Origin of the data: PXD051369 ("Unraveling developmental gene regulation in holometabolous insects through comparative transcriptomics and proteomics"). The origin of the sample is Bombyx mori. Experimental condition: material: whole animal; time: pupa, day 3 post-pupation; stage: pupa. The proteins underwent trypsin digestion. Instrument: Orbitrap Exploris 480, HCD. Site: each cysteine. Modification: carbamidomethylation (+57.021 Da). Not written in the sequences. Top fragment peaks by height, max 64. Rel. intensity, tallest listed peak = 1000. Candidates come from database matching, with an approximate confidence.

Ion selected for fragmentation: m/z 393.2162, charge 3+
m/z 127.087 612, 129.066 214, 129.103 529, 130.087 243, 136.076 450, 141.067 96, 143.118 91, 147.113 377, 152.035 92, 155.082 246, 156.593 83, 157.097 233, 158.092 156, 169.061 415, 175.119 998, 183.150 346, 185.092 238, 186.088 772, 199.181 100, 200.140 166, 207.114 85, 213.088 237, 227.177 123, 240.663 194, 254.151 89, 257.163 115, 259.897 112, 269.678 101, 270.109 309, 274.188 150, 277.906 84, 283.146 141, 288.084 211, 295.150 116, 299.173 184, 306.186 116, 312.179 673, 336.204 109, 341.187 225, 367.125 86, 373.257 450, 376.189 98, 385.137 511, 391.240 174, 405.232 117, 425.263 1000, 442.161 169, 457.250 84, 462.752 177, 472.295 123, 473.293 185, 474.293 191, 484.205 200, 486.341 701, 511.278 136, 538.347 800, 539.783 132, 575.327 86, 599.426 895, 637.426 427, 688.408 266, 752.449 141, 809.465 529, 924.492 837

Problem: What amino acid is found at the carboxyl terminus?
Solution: R = arginine.

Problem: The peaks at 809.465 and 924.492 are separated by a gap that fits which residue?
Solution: Difference 115.027, in line with aspartate (D) (residue mass 115.027).

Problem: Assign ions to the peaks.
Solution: y1 at 175.119 | y2 at 312.179 | y2^2+ at 156.593 | y3 at 425.263 | y4 at 538.347 | y4^2+ at 269.678 | y6 at 752.449 | y7 at 809.465 | y7^2+ at 405.232 | y8 at 924.492 | y8^2+ at 462.752 | y9^2+ at 511.278 | y9^3+ at 341.187 | y10^2+ at 539.783 | b2 at 157.097 | b3 at 254.151 | y1-NH3 at 158.092 | y2-NH3 at 295.150 | a2 at 129.103 | GPD internal at 270.109 | DGD internal at 288.084 | PDGD internal at 385.137 | PDGDV internal at 484.205

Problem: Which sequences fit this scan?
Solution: VGPDGDVLLHR
ID confidence: almost certain, 99%